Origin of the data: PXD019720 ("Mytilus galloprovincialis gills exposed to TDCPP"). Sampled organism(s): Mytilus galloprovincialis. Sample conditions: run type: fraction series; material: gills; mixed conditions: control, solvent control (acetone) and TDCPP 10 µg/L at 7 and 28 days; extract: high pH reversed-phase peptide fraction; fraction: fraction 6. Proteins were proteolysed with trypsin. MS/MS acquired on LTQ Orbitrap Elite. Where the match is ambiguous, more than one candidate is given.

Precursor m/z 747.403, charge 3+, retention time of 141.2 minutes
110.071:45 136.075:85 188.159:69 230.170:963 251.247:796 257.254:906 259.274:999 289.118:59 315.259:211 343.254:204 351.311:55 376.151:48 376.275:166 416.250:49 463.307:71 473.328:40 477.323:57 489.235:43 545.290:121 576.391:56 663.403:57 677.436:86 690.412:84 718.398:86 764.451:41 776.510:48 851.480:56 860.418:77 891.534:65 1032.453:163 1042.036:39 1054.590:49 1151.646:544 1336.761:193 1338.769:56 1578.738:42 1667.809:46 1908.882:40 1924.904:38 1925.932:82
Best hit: (+229.16)-WEWEGDK(+229.16)STWTK(+229.16), 90%
Mods: a TMT 6/10/11-plex tag on the N-terminus, a TMT 6/10/11-plex tag on K7 and a TMT 6/10/11-plex tag on K12
Calculated mass: 2239.1882 Da
Matched intensity: 25%
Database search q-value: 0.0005
From protein: Poly [ADP-ribose] polymerase (MGAL_10B064142, A0A8B6HEG2)
Location: 36-47
Observed mass: 2239.187 Da
Residues the ladder does not order: W3-E4, G5-D6
Fragment ions: 230.170 [tag ion] | 376.275 [y1] | 1032.453 [b6] | 545.290 [b2] | 860.418 [b4] | 663.403 [y3] | 477.323 [y2] | 851.480 [y5] | 416.250 [b1] | 764.451 [y4]